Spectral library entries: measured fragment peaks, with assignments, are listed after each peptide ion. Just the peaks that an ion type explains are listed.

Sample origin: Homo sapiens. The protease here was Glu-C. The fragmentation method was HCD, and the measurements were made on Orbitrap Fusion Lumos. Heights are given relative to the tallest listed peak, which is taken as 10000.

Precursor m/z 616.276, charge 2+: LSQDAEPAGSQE
  86.096|704 <L/I immonium>
  101.071|1741 <Q immonium>
  102.055|488 <E immonium>
  130.050|627 <y1-H2O>
  141.102|502 <internal PA-CO>
  145.061|455 <internal GS>
  148.060|2103 <y1>
  169.097|935 <internal PA>
  173.129|515 <a2>
  187.071|436 <internal DA>
  198.087|522 <internal SQ-H2O>
  201.087|446 <internal AE>
  201.123|575 <b2>
  216.098|2139 <internal SQ>
  226.119|1121 <internal PAG>
  244.093|731 <internal QD>
  258.109|1958 <y2-H2O>
  259.093|2017 <y2-NH3>
  276.119|1525 <y2>
  311.171|553 <b3-H2O>
  313.151|864 <internal PAGS>
  315.130|429 <internal QDA>
  316.114|1394 <internal DAE>
  331.125|1278 <internal SQD>
  346.125|611 <y3-NH3>
  363.151|467 <y3>
  402.162|1500 <y4-H2O>
  420.173|703 <y4>
  441.210|1349 <internal PAGSQ>
  444.209|794 <b4>
  491.211|492 <y5>
  497.236|457 <b5-H2O>
  515.248|715 <b5>
  570.252|1262 <y6-H2O>
  571.238|963 <y6-NH3>
  588.263|10000 <y6>
  626.278|872 <b6-H2O>
  644.289|1464 <b6>
  717.306|470 <y7>
  812.378|432 <b8>
Estimated confidence: 0.99